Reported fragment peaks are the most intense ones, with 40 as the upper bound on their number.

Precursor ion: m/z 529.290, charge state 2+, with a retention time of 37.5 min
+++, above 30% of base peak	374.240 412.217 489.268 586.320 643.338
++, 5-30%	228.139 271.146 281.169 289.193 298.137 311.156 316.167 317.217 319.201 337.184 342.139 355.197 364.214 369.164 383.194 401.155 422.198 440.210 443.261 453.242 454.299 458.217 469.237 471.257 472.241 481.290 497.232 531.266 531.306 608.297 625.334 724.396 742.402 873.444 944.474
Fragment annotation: y(3) = 317.217, y(4) = 374.240, y(5) = 489.268, y(6) = 586.320, y(7) = 643.338, y(8) = 742.402, y(9) = 873.444, y(10) = 944.474, b(3) = 316.167, y(5)-NH3 = 472.241, int. PN[+0.9840]GI = 383.194, int. PN[+0.9840]GIG = 440.210
Match: IAMVGPN[+0.9840]GIGK
Est. probability: 0.98
Calculated mass: 1056.5638 Da
Intensity explained: 58%
Bonds covered: 8 of 10
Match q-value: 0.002
Neutral mass: 1056.565 Da
Residues the ladder does not order: I9-K11

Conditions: The sample was obtained from Arabidopsis thaliana. The sample: extract: IgG bead affinity purification, in-gel tryptic digest. Proteins were cut into peptides with trypsin. Data were collected on maXis.